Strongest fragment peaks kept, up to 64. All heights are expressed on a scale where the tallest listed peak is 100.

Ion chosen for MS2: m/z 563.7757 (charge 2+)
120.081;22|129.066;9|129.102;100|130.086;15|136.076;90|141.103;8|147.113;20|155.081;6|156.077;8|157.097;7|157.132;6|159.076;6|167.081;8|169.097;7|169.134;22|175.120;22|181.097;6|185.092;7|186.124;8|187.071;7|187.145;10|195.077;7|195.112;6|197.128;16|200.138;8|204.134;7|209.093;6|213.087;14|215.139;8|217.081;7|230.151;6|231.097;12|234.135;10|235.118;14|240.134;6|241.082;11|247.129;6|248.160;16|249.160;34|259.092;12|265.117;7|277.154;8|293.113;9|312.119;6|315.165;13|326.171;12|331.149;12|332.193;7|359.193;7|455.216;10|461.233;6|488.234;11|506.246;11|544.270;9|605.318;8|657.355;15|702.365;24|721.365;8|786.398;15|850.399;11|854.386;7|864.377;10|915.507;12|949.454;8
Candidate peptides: {"IYELM(+15.99)EQGK": "99%"}
Elemental formula: C49H79N11O17S; Theoretical neutral mass: 1125.5376 Da; Precursor mass error: -0.7 ppm; Matched intensity: 42%; Cleavages seen: 5 of 8; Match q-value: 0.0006; Order not fixed by the main ion series: I1-Y2, E3-M5
Fragment annotation:
  129.102 y1-H2O
  130.086 y1-NH3
  136.076 immonium Y
  147.113 y1
  186.124 y2-H2O
  204.134 y2
  249.160 a2
  277.154 b2
  315.165 y3-NH3
  332.193 y3
  461.233 y4
  544.270 y5-CH4SO
  657.355 y6-CH4SO
  786.398 y7-CH4SO
  850.399 y7

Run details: Sample conditions: material: conidial surface peptides (trypsin shaving); medium: potato dextrose agar. The proteins underwent trypsin digestion. MS used: Q Exactive HF.